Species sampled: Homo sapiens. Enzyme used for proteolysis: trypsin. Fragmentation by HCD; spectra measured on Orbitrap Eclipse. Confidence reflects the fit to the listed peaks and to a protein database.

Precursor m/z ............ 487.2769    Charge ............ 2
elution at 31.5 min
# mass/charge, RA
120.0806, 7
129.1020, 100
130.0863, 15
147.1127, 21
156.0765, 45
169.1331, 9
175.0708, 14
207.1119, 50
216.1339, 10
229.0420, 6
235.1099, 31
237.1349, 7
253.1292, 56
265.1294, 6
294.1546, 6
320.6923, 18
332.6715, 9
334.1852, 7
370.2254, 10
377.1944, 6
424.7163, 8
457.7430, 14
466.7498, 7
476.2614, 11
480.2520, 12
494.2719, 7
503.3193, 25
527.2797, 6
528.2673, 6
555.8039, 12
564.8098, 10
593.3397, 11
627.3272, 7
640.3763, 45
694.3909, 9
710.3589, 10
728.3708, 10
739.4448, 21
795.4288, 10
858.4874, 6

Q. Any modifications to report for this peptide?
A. None to report.

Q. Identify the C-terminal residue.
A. Lysine, written K.

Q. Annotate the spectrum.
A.
  147.1127 y1
  503.3193 y5
  640.3763 y6
  320.6923 y6++
  739.4448 y7
  370.2254 y7++
  235.1099 b2
  627.3272 b6
  728.3708 b7
  129.1020 y1-H2O
  130.0863 y1-NH3
  710.3589 b7-H2O
  207.1119 a2
  294.1546 internal-VHG
  120.0806 immonium F

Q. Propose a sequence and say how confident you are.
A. SFVHGVTVK [99%]

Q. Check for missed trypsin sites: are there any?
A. Count: 0.

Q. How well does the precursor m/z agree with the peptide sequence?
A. We calculate m/z 487.2769, so the error is 0.0 ppm.